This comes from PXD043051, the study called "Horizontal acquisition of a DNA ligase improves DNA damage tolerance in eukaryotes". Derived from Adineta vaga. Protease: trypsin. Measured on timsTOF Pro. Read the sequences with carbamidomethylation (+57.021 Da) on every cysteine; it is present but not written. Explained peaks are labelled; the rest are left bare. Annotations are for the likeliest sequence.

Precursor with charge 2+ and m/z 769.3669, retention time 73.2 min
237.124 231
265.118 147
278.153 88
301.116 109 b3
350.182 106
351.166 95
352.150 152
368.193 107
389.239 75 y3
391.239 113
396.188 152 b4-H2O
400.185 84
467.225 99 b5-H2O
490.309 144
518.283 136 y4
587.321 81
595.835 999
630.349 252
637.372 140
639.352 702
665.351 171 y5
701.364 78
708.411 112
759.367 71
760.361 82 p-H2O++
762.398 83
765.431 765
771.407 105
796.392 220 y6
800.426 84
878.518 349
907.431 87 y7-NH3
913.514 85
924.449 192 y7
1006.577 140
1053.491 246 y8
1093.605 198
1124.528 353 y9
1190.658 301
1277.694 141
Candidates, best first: {"ENGLAEQMFEELK": 0.99}
Modified residues: none
Calculated monoisotopic mass: 1536.7130 Da
Mass error: +4.1 ppm
Explained intensity: 24%
Backbone bonds with an ion: 8 of 12
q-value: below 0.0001
Observed mass: 1536.719 Da
Order not fixed by the main ion series: E1-G3, E11-K13